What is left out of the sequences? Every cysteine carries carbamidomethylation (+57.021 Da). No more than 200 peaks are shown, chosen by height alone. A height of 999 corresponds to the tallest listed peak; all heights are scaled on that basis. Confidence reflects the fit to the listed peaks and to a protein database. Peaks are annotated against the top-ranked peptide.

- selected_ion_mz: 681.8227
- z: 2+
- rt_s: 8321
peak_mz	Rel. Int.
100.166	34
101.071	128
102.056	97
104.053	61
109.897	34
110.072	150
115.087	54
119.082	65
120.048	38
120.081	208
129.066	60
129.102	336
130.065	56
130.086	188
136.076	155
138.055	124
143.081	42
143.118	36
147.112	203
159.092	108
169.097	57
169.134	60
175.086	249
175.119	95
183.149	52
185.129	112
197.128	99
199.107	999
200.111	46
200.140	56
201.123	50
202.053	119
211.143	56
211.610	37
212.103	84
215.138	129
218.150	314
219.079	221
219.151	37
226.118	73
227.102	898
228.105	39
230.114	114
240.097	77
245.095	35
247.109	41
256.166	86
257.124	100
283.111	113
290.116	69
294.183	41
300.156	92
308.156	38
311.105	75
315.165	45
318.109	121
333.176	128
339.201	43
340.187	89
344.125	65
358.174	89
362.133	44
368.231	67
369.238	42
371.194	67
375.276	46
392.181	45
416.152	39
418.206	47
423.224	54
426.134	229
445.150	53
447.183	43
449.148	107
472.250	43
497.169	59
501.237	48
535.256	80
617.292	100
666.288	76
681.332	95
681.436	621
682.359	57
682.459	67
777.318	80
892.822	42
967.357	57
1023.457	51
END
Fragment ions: 147.112: y1, 218.150: y2, 333.176: y3, 666.288: y5, 1023.457: y8, 227.102: b2, 340.187: b3, 129.102: y1-H2O, 130.086: y1-NH3, 200.140: y2-H2O, 201.123: y2-NH3, 315.165: y3-H2O, 777.318: y6-NH3, 423.224: b4-H2O, 199.107: a2, 358.174: internal TQQ, 449.148: internal M(+15.99)WD, 101.071: immonium Q, 102.056: immonium E, 104.053: immonium M, 159.092: immonium W, 200.111: a2 13C, 219.151: y2 13C, 228.105: b2 13C
Call: PELTQQM(+15.99)WDAK
Confidence in the match: fair, 80%
Runners-up: PELTQQMW(+15.99)DAK - speculative, 20%
Species: Chlamydomonas reinhardtii

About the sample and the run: The analysed material came from Chlamydomonas reinhardtii. Sample details: strain: M32; genotype: wild type; material: isolated cilia. Digestion: trypsin. The instrument was Q Exactive HF, and the fragmentation method was HCD.